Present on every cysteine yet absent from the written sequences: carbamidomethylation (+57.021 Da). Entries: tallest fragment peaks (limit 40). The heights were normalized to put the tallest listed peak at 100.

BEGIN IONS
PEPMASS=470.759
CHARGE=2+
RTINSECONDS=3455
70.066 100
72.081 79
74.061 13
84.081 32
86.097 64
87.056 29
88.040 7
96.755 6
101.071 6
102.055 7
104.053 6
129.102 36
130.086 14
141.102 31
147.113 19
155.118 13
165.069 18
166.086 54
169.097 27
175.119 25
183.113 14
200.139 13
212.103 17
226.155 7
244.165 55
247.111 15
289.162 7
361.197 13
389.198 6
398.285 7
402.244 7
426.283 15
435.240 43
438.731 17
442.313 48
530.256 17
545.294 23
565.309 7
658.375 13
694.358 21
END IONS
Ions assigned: 147.11 (y1); 244.17 (y2); 545.29 (y5); 658.38 (y6); 435.24 (y8^2+); 169.10 (b2); 129.10 (y1-H2O); 130.09 (y1-NH3); 226.16 (y2-H2O); 141.10 (a2); 212.10 (internal PN); 70.07 (imm. P); 74.06 (imm. T); 84.08 (imm. K-NH3); 86.10 (imm. L/I); 87.06 (imm. N); 102.06 (imm. E)
Shortlist:
1) APNIATEPK (99%)
Mods: none; Calculated monoisotopic mass: 939.5025 Da; Bond coverage: 6 of 8; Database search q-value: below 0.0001; Neutral mass: 939.503 Da; Stretches of unproven order: A5-E7

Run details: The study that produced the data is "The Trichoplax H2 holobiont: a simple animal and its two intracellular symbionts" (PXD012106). The sample under study is from Trichoplax sp. H2. Recorded for this sample: material: whole animals. Cleaved with trypsin. Instrument used: Q Exactive. Fragmentation used: HCD.